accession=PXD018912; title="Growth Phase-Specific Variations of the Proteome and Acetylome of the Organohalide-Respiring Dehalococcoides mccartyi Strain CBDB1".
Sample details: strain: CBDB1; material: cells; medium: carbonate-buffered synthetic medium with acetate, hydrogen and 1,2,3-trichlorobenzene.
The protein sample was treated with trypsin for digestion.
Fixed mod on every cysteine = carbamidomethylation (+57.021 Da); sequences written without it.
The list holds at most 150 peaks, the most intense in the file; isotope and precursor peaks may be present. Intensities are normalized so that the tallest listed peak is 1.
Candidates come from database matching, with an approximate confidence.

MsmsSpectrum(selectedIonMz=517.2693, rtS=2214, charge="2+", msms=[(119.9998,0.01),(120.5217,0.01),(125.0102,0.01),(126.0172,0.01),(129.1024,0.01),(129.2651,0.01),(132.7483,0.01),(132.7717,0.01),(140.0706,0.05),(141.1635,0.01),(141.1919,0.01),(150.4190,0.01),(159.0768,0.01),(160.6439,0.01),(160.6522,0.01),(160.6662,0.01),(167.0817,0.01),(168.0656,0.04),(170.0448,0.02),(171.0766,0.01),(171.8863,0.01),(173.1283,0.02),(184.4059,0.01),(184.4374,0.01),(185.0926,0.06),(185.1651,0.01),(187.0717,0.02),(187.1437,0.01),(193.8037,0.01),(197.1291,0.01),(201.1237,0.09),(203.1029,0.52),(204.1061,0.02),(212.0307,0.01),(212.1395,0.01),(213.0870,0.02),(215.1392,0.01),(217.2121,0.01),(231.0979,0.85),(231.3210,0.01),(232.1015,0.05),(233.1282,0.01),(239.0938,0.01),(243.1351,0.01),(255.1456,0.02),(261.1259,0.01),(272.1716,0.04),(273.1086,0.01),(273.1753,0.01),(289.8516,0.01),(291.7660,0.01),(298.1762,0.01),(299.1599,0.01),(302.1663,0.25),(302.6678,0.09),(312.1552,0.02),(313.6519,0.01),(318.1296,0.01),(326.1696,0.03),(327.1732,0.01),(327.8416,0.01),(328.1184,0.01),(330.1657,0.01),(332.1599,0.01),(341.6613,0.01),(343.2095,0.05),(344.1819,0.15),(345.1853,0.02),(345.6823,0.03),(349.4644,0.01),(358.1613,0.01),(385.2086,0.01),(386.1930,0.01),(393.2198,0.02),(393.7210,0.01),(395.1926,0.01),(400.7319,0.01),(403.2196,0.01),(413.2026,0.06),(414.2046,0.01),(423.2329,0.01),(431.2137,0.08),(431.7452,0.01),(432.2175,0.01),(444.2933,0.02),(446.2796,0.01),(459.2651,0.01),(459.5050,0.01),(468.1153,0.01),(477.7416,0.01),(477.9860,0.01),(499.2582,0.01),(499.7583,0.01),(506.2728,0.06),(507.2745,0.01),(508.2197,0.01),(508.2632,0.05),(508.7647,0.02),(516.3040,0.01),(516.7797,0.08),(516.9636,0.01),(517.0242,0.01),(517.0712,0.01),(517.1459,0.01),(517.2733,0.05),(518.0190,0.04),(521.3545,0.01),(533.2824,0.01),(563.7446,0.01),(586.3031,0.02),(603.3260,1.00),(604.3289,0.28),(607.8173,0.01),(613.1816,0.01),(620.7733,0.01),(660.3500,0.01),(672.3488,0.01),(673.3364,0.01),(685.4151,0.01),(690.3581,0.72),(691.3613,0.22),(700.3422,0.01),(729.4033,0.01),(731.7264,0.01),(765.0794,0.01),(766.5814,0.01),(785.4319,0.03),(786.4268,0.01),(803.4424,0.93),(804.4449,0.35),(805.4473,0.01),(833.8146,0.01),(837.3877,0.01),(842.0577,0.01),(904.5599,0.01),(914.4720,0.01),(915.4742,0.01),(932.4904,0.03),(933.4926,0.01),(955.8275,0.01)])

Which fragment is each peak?
y5 603.3260, y7 803.4424, b2 231.0979, y6 690.3581, a2 203.1029, y7 13C 804.4449, y5 13C 604.3289, y5 2+ 302.1663, y6 13C 691.3613, b3 344.1819, int(LS) 201.1237, y5 2+ 13C 302.6678, b4 431.2137, b4-H2O 413.2026, int(SP) 185.0926, y4 506.2728, b2 13C 232.1015, precursor-H2O 2+ 508.2632, y3 343.2095, precursor 2+ 517.2733, y2 272.1716, b3-H2O 326.1696, y6 2+ 345.6823, y8 932.4904, y7-H2O 785.4319, a2 13C 204.1061, y7-H2O 2+ 393.2198, b2-H2O 213.0870, precursor-H2O 2+ 13C 508.7647, y5-NH3 586.3031, int(LS-CO) 173.1283, int(ELS-H2O) 312.1552, b3 13C 345.1853, y2-NH3 255.1456, b4 13C 432.2175, int(PYA) 332.1599, b4-H2O 13C 414.2046, y7-H2O 2+ 13C 393.7210, y4 13C 507.2745, y6-H2O 672.3488, int(EL-CO) 215.1392, y8 13C 933.4926, int(PY-CO) 233.1282, int(LSP) 298.1762, int(ELS) 330.1657, int(PY) 261.1259, a4 403.2196, y6-NH3 673.3364, y2 13C 273.1753, int(EL) 243.1351, int(SP-H2O) 167.0817, y7 13C2 805.4473, b3-H2O 13C 327.1732, y8-H2O 914.4720

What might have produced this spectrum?
TELSPYAPR
How sure: 0.99

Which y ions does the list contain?
y2, y3, y4, y5, y6, y7 and y8.

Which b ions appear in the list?
b2, b3 and b4.

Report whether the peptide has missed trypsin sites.
No missed cleavages.

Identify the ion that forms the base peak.
Peak at m/z 603.3260, assigned y5: the last 5 residues (PYAPR), charge 1+.